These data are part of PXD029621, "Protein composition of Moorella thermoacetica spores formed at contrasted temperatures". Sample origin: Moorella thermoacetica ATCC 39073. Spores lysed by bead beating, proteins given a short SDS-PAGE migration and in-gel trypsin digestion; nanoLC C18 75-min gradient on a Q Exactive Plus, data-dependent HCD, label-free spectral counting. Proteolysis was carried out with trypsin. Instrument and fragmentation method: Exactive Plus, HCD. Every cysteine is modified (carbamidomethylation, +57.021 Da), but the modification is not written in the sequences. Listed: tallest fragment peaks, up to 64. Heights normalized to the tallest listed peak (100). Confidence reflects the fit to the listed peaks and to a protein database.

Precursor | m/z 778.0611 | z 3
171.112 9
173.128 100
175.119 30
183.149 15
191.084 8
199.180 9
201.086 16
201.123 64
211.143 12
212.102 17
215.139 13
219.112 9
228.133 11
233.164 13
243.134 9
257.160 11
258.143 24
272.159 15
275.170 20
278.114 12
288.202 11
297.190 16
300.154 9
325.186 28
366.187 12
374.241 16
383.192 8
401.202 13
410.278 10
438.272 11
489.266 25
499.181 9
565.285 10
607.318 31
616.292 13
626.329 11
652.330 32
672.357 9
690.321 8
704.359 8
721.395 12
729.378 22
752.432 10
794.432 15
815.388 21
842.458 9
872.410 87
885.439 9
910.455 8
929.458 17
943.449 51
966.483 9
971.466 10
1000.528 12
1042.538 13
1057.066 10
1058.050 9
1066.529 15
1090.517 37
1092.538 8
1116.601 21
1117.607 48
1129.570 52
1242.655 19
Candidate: TVAELGTKAEEIFAGYYDVQK 99%
Chemical formula: C106H162N24O35; Precursor error: -0.8 ppm; Matched intensity: 61%; Backbone bonds with an ion: 14 of 20; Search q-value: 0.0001; Neutral mass: 2331.161 Da; Residues the ladder does not order: T1-V2, L5-T7, K8-E10, Q20-K21
What each peak is: {"275.170": "y2 +QK", "374.241": "y3 +V", "489.266": "y4 +D", "652.330": "y5 +Y", "815.388": "y6 +Y", "872.410": "y7 +G", "943.449": "y8 +A", "1090.517": "y9 +F", "966.483": "y17++", "1066.529": "y19++ +AE", "201.123": "b2 +TV", "272.159": "b3 +A", "401.202": "b4 +E", "672.357": "b7 +LGT", "1000.528": "b10 +KAE", "1129.570": "b11 +E", "565.285": "b11++", "1242.655": "b12 +I", "257.160": "y2-H2O", "258.143": "y2-NH3", "383.192": "b4-H2O", "971.466": "b18-NH3++", "173.128": "a2", "171.112": "internal VA", "201.086": "internal AE", "215.139": "internal EL-CO", "219.112": "internal FA", "228.133": "internal VQ", "243.134": "internal EL", "300.154": "internal VAE", "499.181": "internal GYYD"}